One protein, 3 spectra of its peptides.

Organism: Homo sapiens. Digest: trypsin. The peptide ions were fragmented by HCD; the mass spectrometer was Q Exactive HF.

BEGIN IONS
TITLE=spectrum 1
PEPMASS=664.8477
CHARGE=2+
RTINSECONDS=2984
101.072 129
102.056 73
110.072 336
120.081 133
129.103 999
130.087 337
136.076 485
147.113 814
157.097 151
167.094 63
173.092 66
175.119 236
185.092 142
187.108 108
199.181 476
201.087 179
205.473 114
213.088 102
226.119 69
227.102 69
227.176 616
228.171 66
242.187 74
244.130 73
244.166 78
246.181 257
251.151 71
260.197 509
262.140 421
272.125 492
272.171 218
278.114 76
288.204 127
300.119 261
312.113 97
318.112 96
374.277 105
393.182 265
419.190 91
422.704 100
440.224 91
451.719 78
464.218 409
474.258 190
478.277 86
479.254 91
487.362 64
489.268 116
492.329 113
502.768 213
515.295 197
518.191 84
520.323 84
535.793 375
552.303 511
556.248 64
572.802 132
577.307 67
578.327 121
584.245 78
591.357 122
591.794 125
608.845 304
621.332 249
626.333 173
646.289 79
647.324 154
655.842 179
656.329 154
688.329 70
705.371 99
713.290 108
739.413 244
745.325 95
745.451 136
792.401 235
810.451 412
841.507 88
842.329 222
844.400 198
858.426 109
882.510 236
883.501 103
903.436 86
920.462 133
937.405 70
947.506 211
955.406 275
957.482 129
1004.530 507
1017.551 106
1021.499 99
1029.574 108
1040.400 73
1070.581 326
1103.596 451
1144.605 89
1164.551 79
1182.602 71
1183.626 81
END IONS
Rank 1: SPDFHEEIKVK, confident
Marked peaks:
imm. E	102.056
imm. H	110.072
imm. F	120.081
y(1)-H2O	129.103
y(1)-NH3	130.087
y(1)	147.113
a(2)	157.097
b(2)	185.092
y(2)-H2O	228.171
y(2)	246.181
a(3)	272.125
b(3)	300.119
y(3)	374.277
y(4)	487.362
y(8)²⁺	515.295
a(5)	556.248
y(9)²⁺	572.802
b(5)	584.245
b(10)²⁺	591.794
y(10)²⁺	621.332
precursor-H2O²⁺	655.842
precursor-NH3²⁺	656.329
b(6)	713.290
y(6)	745.451
b(7)	842.329
y(7)	882.510
b(8)-H2O	937.405
b(8)	955.406
y(8)	1029.574
y(9)	1144.605
b(10)-H2O	1164.551
b(10)	1182.602

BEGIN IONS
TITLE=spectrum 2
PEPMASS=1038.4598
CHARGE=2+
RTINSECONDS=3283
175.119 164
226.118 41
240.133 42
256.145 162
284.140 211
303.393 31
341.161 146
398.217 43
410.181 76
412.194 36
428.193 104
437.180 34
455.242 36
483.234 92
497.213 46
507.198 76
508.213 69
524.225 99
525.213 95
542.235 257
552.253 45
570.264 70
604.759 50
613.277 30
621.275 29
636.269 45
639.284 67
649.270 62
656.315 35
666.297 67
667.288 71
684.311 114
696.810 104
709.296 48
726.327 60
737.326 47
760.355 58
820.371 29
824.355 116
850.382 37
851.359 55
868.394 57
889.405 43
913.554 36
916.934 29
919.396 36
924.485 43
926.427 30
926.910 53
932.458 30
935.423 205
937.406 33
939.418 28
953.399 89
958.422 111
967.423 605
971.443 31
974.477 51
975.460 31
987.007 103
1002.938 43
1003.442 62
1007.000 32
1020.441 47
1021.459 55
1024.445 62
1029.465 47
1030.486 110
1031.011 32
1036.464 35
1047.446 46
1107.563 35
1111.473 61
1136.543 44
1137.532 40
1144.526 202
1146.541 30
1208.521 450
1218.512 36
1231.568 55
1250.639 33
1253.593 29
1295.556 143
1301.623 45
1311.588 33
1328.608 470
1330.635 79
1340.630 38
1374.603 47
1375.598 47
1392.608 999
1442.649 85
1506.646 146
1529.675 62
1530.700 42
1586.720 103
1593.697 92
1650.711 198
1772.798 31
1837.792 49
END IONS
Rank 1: AAPWGSNPSPSAESTQAM[+15.9949]DR, confident
Marked peaks:
y(1)	175.119
b(3)	240.133
internal PW-CO	256.145
internal PW	284.140
internal PWG	341.161
internal PWGS	428.193
y(3)	437.180
a(5)	455.242
b(5)	483.234
y(4)	508.213
internal PWGSN	542.235
b(6)-H2O	552.253
b(6)	570.264
y(11)²⁺	604.759
y(5)	636.269
y(12)-H2O²⁺	639.284
a(7)	656.315
b(7)-H2O	666.297
b(7)-NH3	667.288
b(7)	684.311
y(13)²⁺	696.810
y(6)	737.326
y(7)-CH4SO	760.355
y(7)	824.355
b(9)-H2O	850.382
b(9)-NH3	851.359
b(9)	868.394
y(8)-CH4SO	889.405
y(18)-CH4SO²⁺	935.423
y(8)	953.399
y(18)-H2O²⁺	958.422
y(18)²⁺	967.423
y(19)²⁺	1002.938
y(19)²⁺ isotope	1003.442
y(9)	1024.445
precursor-H2O²⁺	1029.465
y(10)	1111.473
y(11)-CH4SO	1144.526
y(11)	1208.521
y(12)	1295.556
y(13)-CH4SO	1328.608
y(13)-H2O	1374.603
y(13)-NH3	1375.598
y(13)	1392.608
y(14)-CH4SO	1442.649
y(14)	1506.646
y(15)-CH4SO	1529.675
y(15)	1593.697
y(16)	1650.711
b(19)-CH4SO	1837.792

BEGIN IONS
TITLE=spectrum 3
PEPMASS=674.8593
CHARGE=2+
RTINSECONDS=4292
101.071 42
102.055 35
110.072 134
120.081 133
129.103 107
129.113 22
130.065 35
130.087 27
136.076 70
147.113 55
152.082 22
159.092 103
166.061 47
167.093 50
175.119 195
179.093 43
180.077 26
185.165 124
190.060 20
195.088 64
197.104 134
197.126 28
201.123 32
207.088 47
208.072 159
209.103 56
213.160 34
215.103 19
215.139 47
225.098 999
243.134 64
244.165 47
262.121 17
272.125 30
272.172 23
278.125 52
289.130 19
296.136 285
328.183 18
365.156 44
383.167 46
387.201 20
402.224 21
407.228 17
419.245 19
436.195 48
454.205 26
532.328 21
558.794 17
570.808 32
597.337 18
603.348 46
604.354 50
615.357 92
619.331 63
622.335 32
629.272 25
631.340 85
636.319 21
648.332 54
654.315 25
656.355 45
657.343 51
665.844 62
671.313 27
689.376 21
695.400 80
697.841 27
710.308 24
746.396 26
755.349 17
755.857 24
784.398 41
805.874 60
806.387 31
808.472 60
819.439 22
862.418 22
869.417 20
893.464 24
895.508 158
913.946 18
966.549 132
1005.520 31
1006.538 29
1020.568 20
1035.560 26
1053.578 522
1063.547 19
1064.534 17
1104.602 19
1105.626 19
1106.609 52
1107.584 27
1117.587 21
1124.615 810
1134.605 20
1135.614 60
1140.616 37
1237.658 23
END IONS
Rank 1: SHASASLYLLMR, confident
Marked peaks:
imm. H	110.072
imm. R	129.113
imm. Y	136.076
y(1)	175.119
a(2)	197.104
internal SL	201.123
b(2)-H2O	207.088
internal HA	209.103
b(2)	225.098
b(3)-H2O	278.125
y(2)-NH3	289.130
b(3)	296.136
b(4)-H2O	365.156
b(4)	383.167
y(3)	419.245
b(5)-H2O	436.195
b(5)	454.205
y(4)	532.328
y(11)-H2O²⁺	622.335
y(11)²⁺	631.340
y(6)	808.472
y(7)	895.508
y(8)	966.549
y(9)-H2O	1035.560
y(9)	1053.578
y(10)-H2O	1106.609
y(10)-NH3	1107.584
y(10)	1124.615

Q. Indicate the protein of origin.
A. Dedicator of cytokinesis protein 7 (DOCK7, Q96N67).